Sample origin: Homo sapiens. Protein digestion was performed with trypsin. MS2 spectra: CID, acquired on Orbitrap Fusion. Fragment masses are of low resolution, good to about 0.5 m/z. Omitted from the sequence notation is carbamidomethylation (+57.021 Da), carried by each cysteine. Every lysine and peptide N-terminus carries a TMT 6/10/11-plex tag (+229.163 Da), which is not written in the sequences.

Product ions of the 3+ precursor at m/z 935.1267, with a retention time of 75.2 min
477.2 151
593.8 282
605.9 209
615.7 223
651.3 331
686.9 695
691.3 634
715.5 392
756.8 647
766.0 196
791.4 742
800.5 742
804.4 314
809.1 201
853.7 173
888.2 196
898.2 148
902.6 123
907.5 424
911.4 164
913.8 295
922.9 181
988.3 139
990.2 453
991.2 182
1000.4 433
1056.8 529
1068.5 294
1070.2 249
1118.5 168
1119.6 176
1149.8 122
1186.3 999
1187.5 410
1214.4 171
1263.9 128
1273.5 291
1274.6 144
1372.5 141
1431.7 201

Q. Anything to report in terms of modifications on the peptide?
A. Negative.

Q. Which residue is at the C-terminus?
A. That is lysine (K).

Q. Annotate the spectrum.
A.
mz,ion
691.3,y(4)
804.4,y(5)
990.2,y(7)
1186.3,y(9)
593.8,y(9)(2+)
1273.5,y(10)
1431.7,y(12)
1070.2,b(7)
615.7,b(8)(2+)
651.3,b(9)(2+)
1372.5,b(10)
686.9,b(10)(2+)
715.5,b(11)(2+)
809.1,b(13)(2+)
907.5,b(15)(2+)
1000.4,b(17)(2+)
1056.8,b(18)(2+)
1149.8,b(20)(2+)
756.8,b(12)-H2O(2+)
898.2,b(15)-H2O(2+)
766.0,b(12)(2+) or y(20)-H2O(3+)
991.2,y(7) isotope
1187.5,y(9) isotope
1274.6,y(10) isotope

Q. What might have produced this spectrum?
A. EMEHNTVCAAGTSPVGEIGEEK
Posterior probability: 0.99
Other possibilities: none in contention

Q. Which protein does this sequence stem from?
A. Protein SON (SON, P18583), residues 1544 to 1565.